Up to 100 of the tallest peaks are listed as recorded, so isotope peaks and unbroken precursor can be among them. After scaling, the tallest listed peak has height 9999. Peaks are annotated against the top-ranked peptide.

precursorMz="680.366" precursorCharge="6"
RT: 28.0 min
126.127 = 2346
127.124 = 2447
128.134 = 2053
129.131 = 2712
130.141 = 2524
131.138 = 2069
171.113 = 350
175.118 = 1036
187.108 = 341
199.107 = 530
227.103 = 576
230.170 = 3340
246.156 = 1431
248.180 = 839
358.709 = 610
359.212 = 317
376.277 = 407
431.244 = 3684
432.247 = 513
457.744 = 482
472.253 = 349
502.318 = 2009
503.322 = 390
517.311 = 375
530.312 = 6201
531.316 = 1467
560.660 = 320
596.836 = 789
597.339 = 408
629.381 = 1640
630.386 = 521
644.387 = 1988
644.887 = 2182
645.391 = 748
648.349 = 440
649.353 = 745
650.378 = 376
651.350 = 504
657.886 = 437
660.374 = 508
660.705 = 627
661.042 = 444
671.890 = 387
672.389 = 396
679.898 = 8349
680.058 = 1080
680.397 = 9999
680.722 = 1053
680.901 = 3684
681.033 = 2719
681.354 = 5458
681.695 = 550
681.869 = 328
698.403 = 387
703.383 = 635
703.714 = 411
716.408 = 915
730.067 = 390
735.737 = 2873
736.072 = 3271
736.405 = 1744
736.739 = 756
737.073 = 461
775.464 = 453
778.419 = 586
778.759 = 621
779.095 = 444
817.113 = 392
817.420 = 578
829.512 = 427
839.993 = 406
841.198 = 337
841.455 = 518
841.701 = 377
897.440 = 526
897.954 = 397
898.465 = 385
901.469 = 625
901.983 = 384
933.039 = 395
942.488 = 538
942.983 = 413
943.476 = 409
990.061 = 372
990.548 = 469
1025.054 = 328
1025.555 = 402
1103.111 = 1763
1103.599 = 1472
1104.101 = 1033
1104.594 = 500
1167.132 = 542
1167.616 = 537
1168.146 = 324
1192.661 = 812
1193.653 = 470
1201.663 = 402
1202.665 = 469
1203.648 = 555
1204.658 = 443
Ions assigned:
126.127: tag reporter
127.124: tag reporter
128.134: tag reporter
129.131: tag reporter
130.141: tag reporter
131.138: tag reporter
171.113: internal PT-CO
175.118: y1
187.108: internal VS
199.107: internal PT
227.103: internal PE
230.170: intact tag
246.156: y2
431.244: b2
432.247: b2 isotope
472.253: y4
502.318: a3
503.322: a3 isotope
517.311: y9+++
530.312: b3
531.316: b3 isotope
596.836: y8++
597.339: y8++ isotope
629.381: b4
630.386: b4 isotope
660.374: y13+++
660.705: y13+++ isotope
661.042: y13+++ 2nd isotope
698.403: b5-H2O
703.383: y14+++
703.714: y14+++ isotope
716.408: b5
735.737: y15+++
736.072: y15+++ isotope
736.405: y15+++ 2nd isotope
736.739: y15+++ 3rd isotope
775.464: y9++
778.419: y17+++
778.759: y17+++ isotope
779.095: y17+++ 2nd isotope
829.512: y5
839.993: y10++
901.469: b13++
933.039: y12++
990.061: y13++
1103.111: y15++
1167.132: y17++
1192.661: y8
1202.665: b25+++
Likeliest peptide: (+229.16)-SNVVSPTK(+229.16)NEDN(+0.98)GAPENSVEK(+229.16)PHEK(+229.16)PEAR (probable, 95%)
Modified residues: a TMT 6/10/11-plex tag on the N-terminus, a TMT 6/10/11-plex tag on K8, deamidation on N12, a TMT 6/10/11-plex tag on K21 and a TMT 6/10/11-plex tag on K25; Chemical formula: C163[13C]16H290N44[15N]4O59; Calculated mass: 4076.1586 Da; Share of listed intensity explained: 51%; Bonds covered: 17 of 28; From protein: La-related protein 4 (LARP4, Q71RC2); Measured neutral mass: 4076.152 Da; Residues whose order the peaks leave open: S1-N2, P6-N12, S18-V19, P22-E24, P26-E27

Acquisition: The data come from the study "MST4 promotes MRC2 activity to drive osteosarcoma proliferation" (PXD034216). The sample was prepared from Homo sapiens. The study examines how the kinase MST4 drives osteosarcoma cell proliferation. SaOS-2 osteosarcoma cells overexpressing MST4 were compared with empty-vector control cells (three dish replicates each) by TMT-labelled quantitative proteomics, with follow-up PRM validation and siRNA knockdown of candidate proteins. Recorded for this sample: strain: SaOS-2; material: osteosarcoma cells; tmt mix: MST4 overexpression and empty vector control, three replicates each. Proteins were proteolysed with trypsin. Spectra were recorded on Orbitrap Fusion using HCD fragmentation.